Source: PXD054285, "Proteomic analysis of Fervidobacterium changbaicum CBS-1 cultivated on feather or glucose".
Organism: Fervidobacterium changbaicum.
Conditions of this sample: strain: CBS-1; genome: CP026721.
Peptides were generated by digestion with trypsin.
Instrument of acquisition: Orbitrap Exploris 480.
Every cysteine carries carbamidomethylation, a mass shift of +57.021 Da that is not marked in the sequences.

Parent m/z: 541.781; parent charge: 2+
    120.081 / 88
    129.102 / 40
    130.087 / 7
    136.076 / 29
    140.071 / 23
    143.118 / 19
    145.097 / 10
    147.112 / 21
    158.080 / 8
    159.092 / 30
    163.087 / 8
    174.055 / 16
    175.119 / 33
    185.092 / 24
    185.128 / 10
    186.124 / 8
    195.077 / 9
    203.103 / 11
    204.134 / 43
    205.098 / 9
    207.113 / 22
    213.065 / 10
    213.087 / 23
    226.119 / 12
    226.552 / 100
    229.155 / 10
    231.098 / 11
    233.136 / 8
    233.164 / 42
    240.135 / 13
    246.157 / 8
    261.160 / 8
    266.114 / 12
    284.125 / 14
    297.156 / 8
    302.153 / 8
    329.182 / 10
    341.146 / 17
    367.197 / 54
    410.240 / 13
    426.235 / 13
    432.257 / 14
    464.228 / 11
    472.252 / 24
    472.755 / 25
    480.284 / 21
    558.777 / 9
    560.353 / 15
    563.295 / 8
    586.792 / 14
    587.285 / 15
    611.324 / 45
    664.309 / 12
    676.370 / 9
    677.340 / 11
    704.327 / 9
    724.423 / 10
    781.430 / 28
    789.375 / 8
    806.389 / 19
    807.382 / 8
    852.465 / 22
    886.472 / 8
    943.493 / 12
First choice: ETAGIMLYGK - confident, 99%
Calculated monoisotopic mass: 1081.5478 Da
Cleavages seen: 7 of 9
Protein: Nucleotide-binding protein (CBS1_07560, A0ABX5QSW8)
Location: 59-68
Species: Fervidobacterium changbaicum
Observed mass: 1081.547 Da
Residues whose order the peaks leave open: E1-T2, G4-I5
Ion assignments:
ion	m/z
y1	147.11
y2	204.13
y3	367.20
y4	480.28
y5	611.32
y7	781.43
y8	852.47
b2	231.10
y1-H2O	129.10
y1-NH3	130.09
y2-H2O	186.12
b2-H2O	213.09
b3-H2O	284.13
b4-H2O	341.15
a2	203.10
internal GIM	302.15
Y immonium	136.08